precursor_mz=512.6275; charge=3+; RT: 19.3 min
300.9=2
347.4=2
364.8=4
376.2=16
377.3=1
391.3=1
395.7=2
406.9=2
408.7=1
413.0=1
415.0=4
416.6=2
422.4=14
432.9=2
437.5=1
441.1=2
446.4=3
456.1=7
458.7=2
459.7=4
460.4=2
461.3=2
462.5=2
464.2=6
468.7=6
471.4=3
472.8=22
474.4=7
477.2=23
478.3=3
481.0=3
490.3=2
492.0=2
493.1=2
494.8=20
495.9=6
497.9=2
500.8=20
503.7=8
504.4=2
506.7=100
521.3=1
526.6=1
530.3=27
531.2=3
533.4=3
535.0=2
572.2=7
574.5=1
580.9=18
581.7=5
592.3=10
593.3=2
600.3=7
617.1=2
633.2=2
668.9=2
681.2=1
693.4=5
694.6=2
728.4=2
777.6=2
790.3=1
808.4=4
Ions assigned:
m/z 376.2: y1+
m/z 477.2: y2+
m/z 592.3: y3+
m/z 693.4: y4+
m/z 347.4: y4++
m/z 808.4: y5+
m/z 468.7: y6++
m/z 533.4: y7++
m/z 471.4: b2+
m/z 600.3: b3+
m/z 728.4: b4+
m/z 364.8: b4++
m/z 422.4: b5++
m/z 472.8: b6++
m/z 530.3: b7++
m/z 580.9: b8++ or y8-H2O++
m/z 506.7: precursor-H2O+++
m/z 377.3: y1+ isotope
m/z 478.3: y2+ isotope
m/z 593.3: y3+ isotope
m/z 694.6: y4+ isotope
Best hit: [TMT6plex]-KIEQDTDTK[TMT6plex] (confidence 50%); K[TMT6plex]IEQDTDTK[TMT6plex] (confidence 40%)
The peaks do not settle the modification site.
From protein: Insulin-like growth factor 2 mRNA-binding protein 3 (IGF2BP3, O00425) | Taxon: Homo sapiens

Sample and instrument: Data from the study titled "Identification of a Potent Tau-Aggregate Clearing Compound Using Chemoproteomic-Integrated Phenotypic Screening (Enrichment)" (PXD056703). organism=Homo sapiens. Enzymatic digestion was performed using trypsin. MS/MS on Orbitrap Fusion Lumos, fragmentation by CID. Expect fragment mass errors of up to 0.5 m/z.